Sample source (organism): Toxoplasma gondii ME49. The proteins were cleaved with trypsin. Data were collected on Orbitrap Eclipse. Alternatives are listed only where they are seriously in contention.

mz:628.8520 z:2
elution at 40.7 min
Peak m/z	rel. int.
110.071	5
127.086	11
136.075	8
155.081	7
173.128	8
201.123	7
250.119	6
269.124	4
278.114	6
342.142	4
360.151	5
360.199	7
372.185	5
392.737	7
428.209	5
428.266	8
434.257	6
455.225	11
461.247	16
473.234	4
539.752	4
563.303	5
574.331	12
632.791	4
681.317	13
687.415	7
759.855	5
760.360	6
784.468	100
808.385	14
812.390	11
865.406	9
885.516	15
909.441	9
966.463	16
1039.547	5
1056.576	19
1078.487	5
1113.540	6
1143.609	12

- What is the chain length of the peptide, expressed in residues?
  Its length is 12 residues.

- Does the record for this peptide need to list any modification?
  No.

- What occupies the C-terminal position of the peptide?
  The residue is arginine (R).

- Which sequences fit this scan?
  * LSGNTPLLTGQR (prob. 99%)

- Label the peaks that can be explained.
  360.199 [y3]; 461.247 [y4]; 574.331 [y5]; 687.415 [y6]; 784.468 [y7]; 392.737 [y7^2]; 885.516 [y8]; 1056.576 [y10]; 1143.609 [y11]; 201.123 [b2]; 372.185 [b4]; 473.234 [b5]; 434.257 [y8-H2O^2]; 1039.547 [y10-NH3]; 563.303 [y11-H2O^2]; 455.225 [b5-H2O]; 173.128 [a2]; 360.151 [int SGNT]

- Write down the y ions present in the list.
  y3, y4, y5, y6, y7, y8, y10 and y11.